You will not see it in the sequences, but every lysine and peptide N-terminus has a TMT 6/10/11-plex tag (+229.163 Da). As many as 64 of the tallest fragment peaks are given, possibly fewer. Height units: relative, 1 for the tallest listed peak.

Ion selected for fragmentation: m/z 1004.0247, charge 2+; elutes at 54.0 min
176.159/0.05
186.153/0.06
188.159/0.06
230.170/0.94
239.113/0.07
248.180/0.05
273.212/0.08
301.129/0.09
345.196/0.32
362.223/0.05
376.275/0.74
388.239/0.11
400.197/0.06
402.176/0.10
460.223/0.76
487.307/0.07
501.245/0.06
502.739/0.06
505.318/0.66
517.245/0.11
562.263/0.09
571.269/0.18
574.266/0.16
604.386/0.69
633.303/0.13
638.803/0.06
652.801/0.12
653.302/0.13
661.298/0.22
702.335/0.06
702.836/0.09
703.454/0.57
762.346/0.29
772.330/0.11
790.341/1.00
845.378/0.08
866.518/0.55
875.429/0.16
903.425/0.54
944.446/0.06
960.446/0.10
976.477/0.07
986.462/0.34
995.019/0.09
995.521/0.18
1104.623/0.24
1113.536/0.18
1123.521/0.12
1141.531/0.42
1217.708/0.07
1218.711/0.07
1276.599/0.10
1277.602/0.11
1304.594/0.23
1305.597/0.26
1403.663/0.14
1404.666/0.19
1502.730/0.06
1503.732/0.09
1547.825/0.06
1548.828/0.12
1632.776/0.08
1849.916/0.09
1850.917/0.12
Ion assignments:
y1 +K: 376.275
y2 +E: 505.318
y3 +V: 604.386
y4 +V: 703.454
y5 +Y: 866.518
y7 +TH: 1104.623
y8 +I: 1217.708
y12: 1547.825
b1 +D: 345.196
b2 +D: 460.223
b3 +G: 517.245
b4 +G: 574.266
b5 +S: 661.298
b6 +E: 790.341
b7 +I: 903.425
b9 +TH: 1141.531
b9^2: 571.269
b10 +Y: 1304.594
b10^2: 652.801
b11 +V: 1403.663
b11^2: 702.335
b12 +V: 1502.730
y2-18: 487.307
b6-18: 772.330
b8-18: 986.462
b9-18: 1123.521
b9-18^2: 562.263
a5: 633.303
a6: 762.346
a7: 875.429
a9: 1113.536
a10: 1276.599
parent-18^2: 995.019
internal TH: 239.113
internal HY: 301.129
internal HYV: 400.197
internal THY: 402.176
internal THYV: 501.245
tag ion: 230.170
b10^2 iso1: 653.302
b11^2 iso1: 702.836
parent-18^2 iso1: 995.521
y8 iso1: 1218.711
a10 iso1: 1277.602
b10 iso1: 1305.597
b11 iso1: 1404.666
b12 iso1: 1503.732
y12 iso1: 1548.828
Ranking: {"DDGGSEITHYVVEK": "99%"}
Precursor mass error: -0.7 ppm
Share of listed intensity explained: 91%
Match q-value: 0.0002
Source protein: Bent, isoform F (bt, D1YSG0)
Location: 5396-5409
Species: Drosophila melanogaster

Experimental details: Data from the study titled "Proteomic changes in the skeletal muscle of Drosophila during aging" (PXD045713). The sample was prepared from Drosophila melanogaster. The enzyme used for digestion was trypsin. Mass spectrometer: Orbitrap Fusion. Fragmentation method: HCD.